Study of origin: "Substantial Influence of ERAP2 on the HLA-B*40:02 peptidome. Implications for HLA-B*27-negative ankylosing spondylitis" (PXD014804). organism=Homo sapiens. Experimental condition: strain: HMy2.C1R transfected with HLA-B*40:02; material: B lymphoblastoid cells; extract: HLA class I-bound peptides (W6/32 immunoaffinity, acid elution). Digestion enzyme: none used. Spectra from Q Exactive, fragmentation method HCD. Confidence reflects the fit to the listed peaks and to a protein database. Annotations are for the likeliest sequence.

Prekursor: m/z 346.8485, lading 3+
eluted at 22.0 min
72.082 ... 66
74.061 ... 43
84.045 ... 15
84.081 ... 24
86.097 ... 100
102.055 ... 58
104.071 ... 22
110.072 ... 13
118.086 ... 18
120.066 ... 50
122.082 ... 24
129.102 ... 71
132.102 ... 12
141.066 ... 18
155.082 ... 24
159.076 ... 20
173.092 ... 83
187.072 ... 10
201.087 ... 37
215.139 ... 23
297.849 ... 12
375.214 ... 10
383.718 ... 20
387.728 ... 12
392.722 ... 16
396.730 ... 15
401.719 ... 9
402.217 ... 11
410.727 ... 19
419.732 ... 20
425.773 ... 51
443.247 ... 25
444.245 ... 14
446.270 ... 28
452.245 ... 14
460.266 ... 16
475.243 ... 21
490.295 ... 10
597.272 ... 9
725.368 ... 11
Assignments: 120.07: y_1 +T | 597.27: y_5 | 725.37: y_6 +K | 419.73: y_7++ +I | 201.09: b_2 +AE | 102.06: y_1-H2O | 387.73: y_7-CH4SO++ | 410.73: y_7-H2O++ | 475.24: y_8-H2O++ | 173.09: a_2 | 74.06: immonium T | 84.05: immonium E-H2O | 84.08: immonium K-NH3 | 86.10: immonium L/I
Rank 1: AEIKKMM[+15.9949]AT
Match confidence: 50%
Not ruled out: AEIKKM[+15.9949]MAT, 45%
Protein: Succinate dehydrogenase [ubiquinone] iron-sulfur subunit, mitochondrial (SDHB, P21912)
Protein's organism: Homo sapiens
Precursor neutral mass: 1037.524 Da